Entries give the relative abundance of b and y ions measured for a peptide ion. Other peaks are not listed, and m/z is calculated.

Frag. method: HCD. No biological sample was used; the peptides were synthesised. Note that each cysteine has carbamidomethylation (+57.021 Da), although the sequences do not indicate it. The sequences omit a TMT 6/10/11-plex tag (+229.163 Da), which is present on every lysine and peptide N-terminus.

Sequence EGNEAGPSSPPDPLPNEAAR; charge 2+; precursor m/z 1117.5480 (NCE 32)
175.119 (4)(y1) 246.156 (1)(y2) 317.193 (4)(y3) 359.213 (5)(b1)
416.234 (1)(b2) 446.236 (1)(y4) 530.277 (4)(b3) 588.804 (1)(y11^2+)
657.331 (8)(y6) 659.320 (11)(b4) 730.357 (12)(b5) 787.378 (10)(b6)
788.392 (2)(y16^2+) 867.468 (100)(y8) 971.463 (4)(b8) 1058.495 (15)(b9)
1079.548 (2)(y10) 1176.601 (11)(y11) 1263.633 (1)(y12) 1367.628 (26)(b12)
1447.718 (2)(y14) 1504.739 (3)(y15) 1575.776 (1)(y16) 1577.765 (1)(b14)

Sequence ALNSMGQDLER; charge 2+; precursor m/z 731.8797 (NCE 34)
175.119 (86)(y1) 301.207 (64)(b1) 414.291 (36)(b2) 417.246 (100)(y3)
528.334 (21)(b3) 615.366 (29)(b4) 717.353 (14)(y6) 746.407 (21)(b5)
803.428 (7)(b6) 935.425 (7)(y8) 1046.514 (36)(b8) 1049.468 (14)(y9)
1162.552 (7)(y10) 1288.641 (7)(b10)

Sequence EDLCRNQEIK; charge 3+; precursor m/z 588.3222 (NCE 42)
245.184 (5)(y2^2+) 359.213 (24)(b1) 376.276 (99)(y1) 452.231 (15)(b5^2+)
474.240 (100)(b2) 489.360 (55)(y2) 573.282 (5)(b7^2+) 587.324 (49)(b3)
588.821 (85)(y7^2+) 618.402 (29)(y3) 637.803 (32)(b8^2+) 645.364 (53)(y8^2+)
694.346 (10)(b9^2+) 702.877 (18)(y9^2+) 746.461 (12)(y4) 747.354 (22)(b4)
860.504 (11)(y5) 1017.498 (12)(b6)

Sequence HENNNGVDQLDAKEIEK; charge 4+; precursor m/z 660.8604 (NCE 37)
184.118 (11)(b1^2+) 248.639 (13)(b2^2+) 305.661 (53)(b3^2+) 362.682 (49)(b4^2+)
367.229 (100)(b1) 376.276 (48)(y1) 419.704 (31)(b5^2+) 448.215 (63)(b6^2+)
496.272 (57)(b2) 497.749 (1)(b7^2+) 505.318 (50)(y2) 552.855 (17)(y5^2+)
555.262 (4)(b8^2+) 588.374 (67)(y6^2+) 610.315 (39)(b3) 618.402 (28)(y3)
639.695 (2)(y13^3+) 645.887 (45)(y7^2+) 702.429 (24)(y8^2+) 724.358 (35)(b4)
747.445 (25)(y4) 766.458 (13)(y9^2+) 823.972 (24)(y10^2+) 838.401 (18)(b5)
873.506 (4)(y11^2+) 895.422 (30)(b6) 902.017 (2)(y12^2+) 994.490 (4)(b7)
1104.703 (2)(y5) 1109.517 (7)(b8) 1237.576 (1)(b9) 1290.767 (3)(y7)

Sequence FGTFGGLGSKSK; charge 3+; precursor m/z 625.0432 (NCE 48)
376.276 (88)(y1) 377.239 (97)(b1) 410.786 (8)(y3^2+) 434.260 (82)(b2)
454.302 (8)(y4^2+) 463.308 (100)(y2) 482.813 (14)(y5^2+) 535.308 (85)(b3)
567.866 (7)(y7^2+) 596.377 (15)(y8^2+) 669.911 (10)(y9^2+) 682.376 (21)(b4)
720.435 (6)(y10^2+) 739.398 (34)(b5) 748.945 (6)(y11^2+) 796.419 (51)(b6)
820.566 (6)(y3) 907.598 (5)(y4) 909.503 (13)(b7) 964.619 (18)(y5)
966.525 (12)(b8) 1191.746 (10)(y8) 1338.815 (6)(y9)

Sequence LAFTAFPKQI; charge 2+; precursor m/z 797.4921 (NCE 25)
343.254 (69)(b1) 414.291 (65)(b2) 561.360 (43)(b3) 662.407 (39)(b4)
667.915 (39)(b8^2+) 714.471 (100)(y4) 731.945 (85)(b9^2+) 733.445 (46)(b5)
861.540 (40)(y5) 880.513 (63)(b6) 932.577 (20)(y6) 1033.624 (31)(y7)
1180.693 (29)(y8) 1251.730 (31)(y9)